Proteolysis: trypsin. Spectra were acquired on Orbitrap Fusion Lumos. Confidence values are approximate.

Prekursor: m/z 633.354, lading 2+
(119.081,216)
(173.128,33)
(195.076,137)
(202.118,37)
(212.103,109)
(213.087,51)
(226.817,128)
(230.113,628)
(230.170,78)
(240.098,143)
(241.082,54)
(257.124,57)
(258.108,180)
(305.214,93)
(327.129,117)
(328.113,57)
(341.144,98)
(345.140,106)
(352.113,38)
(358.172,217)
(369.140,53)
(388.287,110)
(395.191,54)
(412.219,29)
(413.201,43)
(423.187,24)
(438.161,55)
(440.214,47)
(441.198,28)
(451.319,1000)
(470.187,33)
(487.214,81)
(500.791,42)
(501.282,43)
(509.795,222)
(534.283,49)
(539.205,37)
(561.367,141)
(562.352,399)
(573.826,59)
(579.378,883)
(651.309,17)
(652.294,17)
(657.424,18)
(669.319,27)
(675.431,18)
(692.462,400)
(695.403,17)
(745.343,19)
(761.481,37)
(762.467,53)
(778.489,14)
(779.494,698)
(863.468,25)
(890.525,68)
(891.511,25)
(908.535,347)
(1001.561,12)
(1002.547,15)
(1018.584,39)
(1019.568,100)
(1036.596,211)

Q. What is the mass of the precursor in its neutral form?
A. Neutral mass: 1264.693 Da; formula: (m/z − 1.00728) × 2.

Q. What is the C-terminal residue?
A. Lysine (K).

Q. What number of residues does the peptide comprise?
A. Residue count: 8.

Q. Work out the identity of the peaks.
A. 202.118 = a2; 212.103 = b2-H2O; 213.087 = b2-NH3; 230.113 = b2; 240.098 = internal QE-H2O; 257.124 = internal QQ; 258.108 = internal QE; 305.214 = cleaved tag; 327.129 = internal QES-H2O; 341.144 = b3-NH3; 345.140 = internal QES; 358.172 = b3; 451.319 = y1; 470.187 = b4-NH3; 487.214 = b4; 509.795 = y6-H2O(2+); 561.367 = y2-H2O; 562.352 = y2-NH3; 573.826 = y7-H2O(2+); 579.378 = y2; 669.319 = b6-H2O; 675.431 = y3-NH3; 692.462 = y3; 761.481 = y4-H2O; 762.467 = y4-NH3; 779.494 = y4; 890.525 = y5-H2O; 891.511 = y5-NH3; 908.535 = y5; 1018.584 = y6-H2O; 1019.568 = y6-NH3; 1036.596 = y6

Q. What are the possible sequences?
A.
1. TQQESLQK[TMTpro] (prob. 99%)

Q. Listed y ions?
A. y1, y2, y3, y4, y5 and y6.